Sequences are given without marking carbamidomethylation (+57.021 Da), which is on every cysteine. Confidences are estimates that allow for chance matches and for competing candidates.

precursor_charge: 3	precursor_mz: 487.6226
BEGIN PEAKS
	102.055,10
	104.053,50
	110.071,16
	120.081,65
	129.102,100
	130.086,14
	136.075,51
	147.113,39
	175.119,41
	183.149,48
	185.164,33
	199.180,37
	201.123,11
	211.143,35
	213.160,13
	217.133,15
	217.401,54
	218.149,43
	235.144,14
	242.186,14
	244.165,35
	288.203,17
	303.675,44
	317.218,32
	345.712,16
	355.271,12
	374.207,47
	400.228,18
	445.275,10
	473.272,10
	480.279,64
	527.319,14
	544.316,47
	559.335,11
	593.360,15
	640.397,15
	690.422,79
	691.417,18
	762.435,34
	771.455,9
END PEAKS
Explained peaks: y1 +K 147.113, y2 +A 218.149, y3 +V 317.218, y4 +Y 480.279, y5 +I 593.360, y6 +P 690.422, y6++ 345.712, b2 +IK 242.186, b3 +I 355.271, b6 +IGD 640.397, b7 +M 771.455, y1-H2O 129.102, y1-NH3 130.086, y2-NH3 201.123, int. PIY 374.207, int. PIYV 473.272, int. PIYVA 544.316, imm M 104.053, imm Y 136.075
Best candidate: IKIIGDMPIYVAK [99%]
PTMs: none; Theoretical neutral mass: 1459.8473 Da; Precursor error: -0.9 ppm; Intensity explained: 53%; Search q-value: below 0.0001; Protein: 4-alpha-glucanotransferase (malQ, A0AAX1K2T7); Organism: Streptococcus mutans; Precursor neutral mass: 1459.846 Da

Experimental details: The sample was prepared from Streptococcus mutans serotype C. Conditions of this sample: material: cytoplasmic membrane; medium: Terleckyj defined medium; genotype: wild type. The proteins were cleaved with trypsin. Data acquired on Q Exactive HF.